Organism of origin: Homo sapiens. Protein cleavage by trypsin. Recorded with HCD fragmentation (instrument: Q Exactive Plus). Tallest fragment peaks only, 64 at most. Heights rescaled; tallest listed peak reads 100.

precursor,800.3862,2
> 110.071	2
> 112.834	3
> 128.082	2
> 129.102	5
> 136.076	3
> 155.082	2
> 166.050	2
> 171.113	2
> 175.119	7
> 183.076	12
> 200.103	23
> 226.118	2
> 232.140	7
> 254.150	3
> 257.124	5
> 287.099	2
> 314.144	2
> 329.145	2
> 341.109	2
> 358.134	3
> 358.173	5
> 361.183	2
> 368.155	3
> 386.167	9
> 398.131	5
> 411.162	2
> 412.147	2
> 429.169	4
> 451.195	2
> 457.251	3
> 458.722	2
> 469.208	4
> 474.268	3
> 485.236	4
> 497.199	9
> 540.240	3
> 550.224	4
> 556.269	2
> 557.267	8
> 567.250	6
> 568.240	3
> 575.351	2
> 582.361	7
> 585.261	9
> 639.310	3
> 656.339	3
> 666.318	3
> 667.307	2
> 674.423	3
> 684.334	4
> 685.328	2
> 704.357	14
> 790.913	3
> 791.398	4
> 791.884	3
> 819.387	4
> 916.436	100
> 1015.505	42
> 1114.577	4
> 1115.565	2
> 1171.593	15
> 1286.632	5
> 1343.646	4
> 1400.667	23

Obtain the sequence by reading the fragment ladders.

The 2+ precursor at m/z 800.3862 corresponds to a neutral mass of 1598.758 Da.

y-ion ladder, read starting at the C-terminus, from H2O plus a proton (19.018):
y1 175.119: +156.101 = R
y2 232.140: +57.021 = G
y3 361.183: +129.043 = E
y4 474.268: +113.085 = L/I
y6 704.357: +230.089 = possibly E + T, or M + V
y7 819.387: +115.030 = D
y8 916.436: +97.049 = P
y9 1015.505: +99.069 = V
y10 1114.577: +99.072 = V
y11 1171.593: +57.016 = G
y12 1286.632: +115.039 = D
y13 1343.646: +57.014 = G
y14 1400.667: +57.021 = G
Subtracting the last y ion from MH+: 199.10 = possibly A + Q

Here is the b series, read from the N-terminus and starting from a proton (1.007):
b2 200.103: +199.096 = possibly A + Q
b3 257.124: +57.021 = G
b4 314.144: +57.020 = G
b5 429.169: +115.025 = D
b ion 585.261: +156.092 = possibly R, or G + V
b ion 684.334: +99.073 = V

The steps fix (199.096 Da)GGDGVVPD(230.089 Da)LEGR, where a mass stands for residues that they leave open. Each L may be isoleucine.

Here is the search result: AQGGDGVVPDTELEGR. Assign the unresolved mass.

199.096 Da is AQ, whose residues add up to 199.096.
230.089 Da is TE, whose residues add up to 230.090.
Total: 1598.754 Da calculated, 1598.758 Da from the precursor.

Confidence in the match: very high
Peak labels: 175.12 y1; 183.08 b2-NH3; 200.10 b2; 232.14 y2; 257.12 b3; 287.10 internal-GGDG; 314.14 b4; 329.15 internal-GDGV; 358.13 internal-QGGD; 361.18 y3; 411.16 b5-H2O; 412.15 b5-NH3; 429.17 b5; 458.72 y8++; 474.27 y4; 557.27 a7; 567.25 b7-H2O; 568.24 b7-NH3; 585.26 b7; 656.34 a8; 666.32 b8-H2O; 667.31 b8-NH3; 684.33 b8; 704.36 y6; 819.39 y7; 916.44 y8; 1015.51 y9; 1114.58 y10; 1171.59 y11; 1286.63 y12; 1343.65 y13; 1400.67 y14